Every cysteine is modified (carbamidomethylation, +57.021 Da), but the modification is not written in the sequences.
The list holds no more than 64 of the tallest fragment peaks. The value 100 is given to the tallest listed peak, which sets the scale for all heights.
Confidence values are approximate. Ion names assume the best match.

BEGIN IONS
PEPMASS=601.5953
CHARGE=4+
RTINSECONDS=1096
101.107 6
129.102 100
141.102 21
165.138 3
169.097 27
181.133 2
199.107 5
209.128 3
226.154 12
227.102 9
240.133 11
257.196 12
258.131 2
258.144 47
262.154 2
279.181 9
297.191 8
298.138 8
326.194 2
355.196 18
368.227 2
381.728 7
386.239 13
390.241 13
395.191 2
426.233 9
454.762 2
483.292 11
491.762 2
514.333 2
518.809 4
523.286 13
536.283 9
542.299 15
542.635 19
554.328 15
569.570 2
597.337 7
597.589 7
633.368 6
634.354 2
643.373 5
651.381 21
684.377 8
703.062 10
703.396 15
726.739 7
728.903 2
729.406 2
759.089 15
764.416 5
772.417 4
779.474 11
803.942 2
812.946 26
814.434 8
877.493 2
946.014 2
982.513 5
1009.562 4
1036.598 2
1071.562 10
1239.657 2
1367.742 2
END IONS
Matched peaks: 258.144 y3 +PAA, 386.239 y4 +K, 514.333 y5 +K, 643.373 y6 +E, 772.417 y7 +E, 1071.562 y10 +PTT, 536.283 y10^2+, 728.903 y13^2+ +EKK, 764.416 y14^2+ +A, 812.946 y15^2+ +P, 542.299 y15^3+, 703.062 y19^3+, 726.739 y20^3+ +A, 759.089 y21^3+ +P, 569.570 y21^4+, 226.154 b2 +KP, 297.191 b3 +A, 523.286 b5 +PE, 651.381 b6 +K, 326.194 b6^2+, 779.474 b7 +K, 390.241 b7^2+, 1009.562 b18^2+, 240.133 y3-18, 368.227 y4-18, 803.942 y15-18^2+, 209.128 b2-17, 279.181 b3-18, 633.368 b6-18, 634.354 b6-17, 381.728 b7-17^2+, 101.107 a1, 597.337 prec-17^4+, 141.102 internal-PA-28, 169.097 internal-PA, 199.107 internal-PT, 227.102 internal-PE, 257.196 internal-KK, 298.138 internal-APE, 355.196 internal-PEK, 395.191 internal-PAPE, 426.233 internal-APEK, 483.292 internal-PEKK, 554.328 internal-PAEKK, 542.635 y15^3+ 13C, 597.589 prec-17^4+ 13C, 703.396 y19^3+ 13C, 729.406 y13^2+ 13C
Proposed sequence: KPAPEKKPAEKKPTTEEKKPAA (0.99)
Modified residues: none; Calculated monoisotopic mass: 2402.3533 Da; Share of listed intensity explained: 77%; From protein: Large ribosomal subunit protein uL4 (RPL4, P36578); Location: 406-427; Measured neutral mass: 2402.352 Da

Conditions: The sample was sourced from Homo sapiens. The method of fragmentation was HCD.